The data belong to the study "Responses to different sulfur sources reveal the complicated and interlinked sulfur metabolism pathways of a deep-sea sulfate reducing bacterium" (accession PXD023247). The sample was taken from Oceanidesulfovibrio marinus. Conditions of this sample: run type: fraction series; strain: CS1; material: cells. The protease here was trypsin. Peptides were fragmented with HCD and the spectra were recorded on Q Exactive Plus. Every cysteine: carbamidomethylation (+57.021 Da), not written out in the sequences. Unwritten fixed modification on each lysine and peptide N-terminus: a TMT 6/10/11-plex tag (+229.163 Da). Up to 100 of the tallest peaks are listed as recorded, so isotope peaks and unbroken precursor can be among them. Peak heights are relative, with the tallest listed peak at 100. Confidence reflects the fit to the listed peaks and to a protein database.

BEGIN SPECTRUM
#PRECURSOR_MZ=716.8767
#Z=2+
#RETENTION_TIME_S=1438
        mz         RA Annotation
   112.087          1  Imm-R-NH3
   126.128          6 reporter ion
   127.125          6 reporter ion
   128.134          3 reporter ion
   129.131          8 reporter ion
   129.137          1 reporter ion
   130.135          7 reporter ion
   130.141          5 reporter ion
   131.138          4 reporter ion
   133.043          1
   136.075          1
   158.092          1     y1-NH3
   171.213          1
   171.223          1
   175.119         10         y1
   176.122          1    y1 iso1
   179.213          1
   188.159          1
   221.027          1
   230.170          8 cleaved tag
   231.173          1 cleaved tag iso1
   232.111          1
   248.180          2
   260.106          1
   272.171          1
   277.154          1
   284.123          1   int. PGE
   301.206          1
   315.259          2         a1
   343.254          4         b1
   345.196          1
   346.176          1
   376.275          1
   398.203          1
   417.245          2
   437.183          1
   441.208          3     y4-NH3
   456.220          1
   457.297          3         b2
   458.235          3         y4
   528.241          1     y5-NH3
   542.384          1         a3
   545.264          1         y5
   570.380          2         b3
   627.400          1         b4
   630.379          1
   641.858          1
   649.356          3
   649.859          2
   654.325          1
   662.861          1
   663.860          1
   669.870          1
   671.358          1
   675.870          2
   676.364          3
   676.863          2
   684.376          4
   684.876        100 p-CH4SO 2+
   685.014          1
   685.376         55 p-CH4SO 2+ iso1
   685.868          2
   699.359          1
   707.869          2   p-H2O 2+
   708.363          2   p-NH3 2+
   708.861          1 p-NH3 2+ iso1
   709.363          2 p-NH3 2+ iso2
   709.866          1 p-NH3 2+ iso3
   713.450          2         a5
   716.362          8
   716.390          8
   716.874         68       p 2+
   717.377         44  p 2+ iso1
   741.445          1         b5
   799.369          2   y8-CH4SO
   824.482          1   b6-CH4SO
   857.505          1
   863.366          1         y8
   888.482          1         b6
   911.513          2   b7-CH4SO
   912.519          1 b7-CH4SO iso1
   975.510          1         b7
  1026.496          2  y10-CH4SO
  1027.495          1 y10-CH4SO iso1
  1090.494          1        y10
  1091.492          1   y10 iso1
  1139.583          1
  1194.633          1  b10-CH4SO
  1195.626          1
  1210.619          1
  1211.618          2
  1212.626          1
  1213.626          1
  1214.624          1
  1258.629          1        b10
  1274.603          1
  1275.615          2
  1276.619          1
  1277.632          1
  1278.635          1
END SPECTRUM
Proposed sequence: LNLGNM(+15.99)SPGER (prob. 99%)
PTMs: oxidation on M6
Elemental formula: C56[13C]4H102N17[15N]O20S
Calculated mass: 1431.7343 Da
Precursor mass error: +3.2 ppm
Matched intensity: 84%
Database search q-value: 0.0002
Protein's organism: Oceanidesulfovibrio marinus
Precursor neutral mass: 1431.739 Da